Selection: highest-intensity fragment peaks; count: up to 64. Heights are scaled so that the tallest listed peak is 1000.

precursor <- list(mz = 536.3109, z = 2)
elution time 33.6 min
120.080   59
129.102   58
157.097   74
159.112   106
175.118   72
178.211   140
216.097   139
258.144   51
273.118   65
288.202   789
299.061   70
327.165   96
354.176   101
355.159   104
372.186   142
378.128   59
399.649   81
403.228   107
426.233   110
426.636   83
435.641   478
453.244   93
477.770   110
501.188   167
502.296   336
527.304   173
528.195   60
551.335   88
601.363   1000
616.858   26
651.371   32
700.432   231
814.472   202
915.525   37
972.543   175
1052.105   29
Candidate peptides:
* VGTNVVVDLR [99%]
PTMs: none | Molecular formula: C46H82N14O15 | Mass error: -1.1 ppm | Share of listed intensity explained: 71% | Cleavages seen: 9 of 9 | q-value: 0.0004 | Protein: Trehalose monomycolate transport factor A (ttfA, A0QQF4) | Position in protein: 100-109 | Protein's organism: Mycolicibacterium smegmatis | Neutral mass: 1070.607 Da | Order not shown by the fragments: none
Fragment matches:
175.118  y1
288.202  y2
403.228  y3
502.296  y4
601.363  y5
700.432  y6
814.472  y7
915.525  y8
972.543  y9
157.097  b2
258.144  b3
372.186  b4
477.770  y9-H2O++
354.176  b4-H2O
355.159  b4-NH3
453.244  b5-H2O
129.102  a2
527.304  precursor-H2O++
216.097  int TN
273.118  int GTN

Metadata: The material is from Mycolicibacterium smegmatis. The sample: material: cells; genotype: CarD-FLAG; treatment: anhydrotetracycline induction; dose: 1 ng/mL anhydrotetracycline; time: stationary phase (24 h); medium: Middlebrook 7H9 with 0.2% glycerol and 0.05% Tween 80; extract: anti-FLAG immunoprecipitation eluate. Proteins were proteolysed with trypsin. Spectra from Orbitrap Fusion Lumos, fragmentation method HCD.